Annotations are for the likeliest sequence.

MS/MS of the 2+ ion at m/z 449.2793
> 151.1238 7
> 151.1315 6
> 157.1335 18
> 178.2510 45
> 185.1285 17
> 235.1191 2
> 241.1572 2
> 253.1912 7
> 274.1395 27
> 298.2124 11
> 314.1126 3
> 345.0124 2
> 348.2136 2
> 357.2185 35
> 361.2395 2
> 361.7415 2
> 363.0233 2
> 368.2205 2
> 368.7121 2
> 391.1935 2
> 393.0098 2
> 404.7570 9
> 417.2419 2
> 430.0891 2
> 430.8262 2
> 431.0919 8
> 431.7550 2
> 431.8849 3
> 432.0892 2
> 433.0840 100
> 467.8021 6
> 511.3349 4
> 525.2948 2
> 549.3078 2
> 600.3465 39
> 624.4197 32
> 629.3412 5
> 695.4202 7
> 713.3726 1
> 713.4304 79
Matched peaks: y3 at 274.1395 | y6 at 600.3465 | y7 at 713.4304 | y7(2+) at 357.2185 | b2 at 185.1285 | b3 at 298.2124 | b5 at 511.3349 | b6 at 624.4197 | b7(2+) at 361.2395 | b8(2+) at 404.7570 | y7-H2O at 695.4202 | y7-H2O(2+) at 348.2136 | a2 at 157.1335
Suggested sequence: ALLGRIPSA, very strong
Modifications: none
Elemental formula: C40H72N12O11
Theoretical neutral mass: 896.5444 Da
Mass error: -0.3 ppm
Share of listed intensity explained: 56%
Bond coverage: 6 of 8

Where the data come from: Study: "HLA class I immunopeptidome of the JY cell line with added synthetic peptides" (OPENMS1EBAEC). The sample was sourced from Homo sapiens. Conditions of this sample: strain: JY cell line. The peptides under study were measured in the absence of a protease digestion step. Precursors were fragmented using CID.